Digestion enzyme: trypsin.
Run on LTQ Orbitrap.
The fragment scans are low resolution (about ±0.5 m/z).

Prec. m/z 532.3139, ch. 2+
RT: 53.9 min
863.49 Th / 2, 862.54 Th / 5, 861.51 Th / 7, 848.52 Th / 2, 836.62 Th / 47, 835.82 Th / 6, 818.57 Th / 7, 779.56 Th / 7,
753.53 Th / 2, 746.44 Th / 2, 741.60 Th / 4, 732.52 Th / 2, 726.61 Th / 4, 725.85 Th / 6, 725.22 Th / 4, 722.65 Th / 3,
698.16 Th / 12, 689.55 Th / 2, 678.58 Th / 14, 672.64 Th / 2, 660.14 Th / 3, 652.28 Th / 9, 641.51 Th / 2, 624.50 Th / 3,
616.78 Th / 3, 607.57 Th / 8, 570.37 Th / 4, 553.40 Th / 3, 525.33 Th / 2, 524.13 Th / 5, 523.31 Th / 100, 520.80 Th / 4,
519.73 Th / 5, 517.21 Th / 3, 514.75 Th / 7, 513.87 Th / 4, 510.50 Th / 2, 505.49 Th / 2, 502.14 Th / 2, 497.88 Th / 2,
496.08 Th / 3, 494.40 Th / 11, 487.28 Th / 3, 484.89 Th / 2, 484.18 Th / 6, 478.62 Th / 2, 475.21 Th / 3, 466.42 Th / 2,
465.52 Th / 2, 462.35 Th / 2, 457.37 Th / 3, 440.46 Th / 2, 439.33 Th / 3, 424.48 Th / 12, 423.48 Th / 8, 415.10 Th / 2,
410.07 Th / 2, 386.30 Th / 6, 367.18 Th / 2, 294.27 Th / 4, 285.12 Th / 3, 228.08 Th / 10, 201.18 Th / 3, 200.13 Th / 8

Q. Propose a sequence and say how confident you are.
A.
1. NLGTALAELR(+6.02) (99%)

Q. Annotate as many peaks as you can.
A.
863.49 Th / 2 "?", 862.54 Th / 5 "?", 861.51 Th / 7 "?", 848.52 Th / 2 "?", 836.62 Th / 47 "y8", 835.82 Th / 6 "?", 818.57 Th / 7 "y8-H2O", 779.56 Th / 7 "y7",
753.53 Th / 2 "b8-NH3", 746.44 Th / 2 "?", 741.60 Th / 4 "?", 732.52 Th / 2 "?", 726.61 Th / 4 "?", 725.85 Th / 6 "?", 725.22 Th / 4 "?", 722.65 Th / 3 "?",
698.16 Th / 12 "?", 689.55 Th / 2 "?", 678.58 Th / 14 "y6", 672.64 Th / 2 "?", 660.14 Th / 3 "?", 652.28 Th / 9 "?", 641.51 Th / 2 "b7", 624.50 Th / 3 "b7-NH3",
616.78 Th / 3 "?", 607.57 Th / 8 "y5", 570.37 Th / 4 "b6", 553.40 Th / 3 "b6-NH3", 525.33 Th / 2 "?", 524.13 Th / 5 "?", 523.31 Th / 100 "prec-H2O^2", 520.80 Th / 4 "?",
519.73 Th / 5 "?", 517.21 Th / 3 "?", 514.75 Th / 7 "?", 513.87 Th / 4 "?", 510.50 Th / 2 "?", 505.49 Th / 2 "?", 502.14 Th / 2 "?", 497.88 Th / 2 "?",
496.08 Th / 3 "?", 494.40 Th / 11 "y4", 487.28 Th / 3 "?", 484.89 Th / 2 "?", 484.18 Th / 6 "?", 478.62 Th / 2 "?", 475.21 Th / 3 "?", 466.42 Th / 2 "?",
465.52 Th / 2 "?", 462.35 Th / 2 "?", 457.37 Th / 3 "b5", 440.46 Th / 2 "?", 439.33 Th / 3 "b5-H2O", 424.48 Th / 12 "?", 423.48 Th / 8 "y3", 415.10 Th / 2 "?",
410.07 Th / 2 "?", 386.30 Th / 6 "b4", 367.18 Th / 2 "?", 294.27 Th / 4 "y2", 285.12 Th / 3 "?", 228.08 Th / 10 "b2", 201.18 Th / 3 "?", 200.13 Th / 8 "a2"